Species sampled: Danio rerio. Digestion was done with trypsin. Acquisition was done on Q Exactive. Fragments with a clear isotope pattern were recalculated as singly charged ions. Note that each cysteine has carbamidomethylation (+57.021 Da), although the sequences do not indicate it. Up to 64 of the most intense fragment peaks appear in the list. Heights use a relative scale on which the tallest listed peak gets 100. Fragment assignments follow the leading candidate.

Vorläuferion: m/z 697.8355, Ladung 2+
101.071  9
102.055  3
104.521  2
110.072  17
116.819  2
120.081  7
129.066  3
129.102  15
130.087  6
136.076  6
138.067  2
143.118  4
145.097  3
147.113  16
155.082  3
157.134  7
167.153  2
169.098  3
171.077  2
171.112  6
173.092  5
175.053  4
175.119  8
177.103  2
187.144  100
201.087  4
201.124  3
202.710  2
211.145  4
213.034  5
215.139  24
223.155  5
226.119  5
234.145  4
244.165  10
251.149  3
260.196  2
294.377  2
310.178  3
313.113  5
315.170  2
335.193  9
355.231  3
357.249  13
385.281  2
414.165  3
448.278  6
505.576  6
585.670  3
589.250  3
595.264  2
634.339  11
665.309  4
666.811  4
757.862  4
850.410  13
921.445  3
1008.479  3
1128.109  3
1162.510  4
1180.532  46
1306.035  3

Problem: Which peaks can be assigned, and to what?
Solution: immonium E 102.055; y1-H2O 129.102; y1-NH3 130.087; internal LG-CO 143.118; internal AT-CO 145.097; y1 147.113; internal AT-H2O 155.082; internal LG 171.112; internal AT 173.092; a2 187.144; b2 215.139; y2 234.145; a3 244.165; y3 335.193; y4 448.278; y6 634.339; y8 850.410; y9 921.445; y10 1008.479; y12-H2O 1162.510; y12 1180.532

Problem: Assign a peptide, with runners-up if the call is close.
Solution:
1) TLGDSATDGEITSK	99%

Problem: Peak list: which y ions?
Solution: y1, y2, y3, y4, y6, y8, y9, y10 and y12.

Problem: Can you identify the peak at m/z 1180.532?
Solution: For m/z 1180.532, the assignment is y12: the last 12 residues (GDSATDGEITSK), charge 1+.

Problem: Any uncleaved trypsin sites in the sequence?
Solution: The peptide contains none.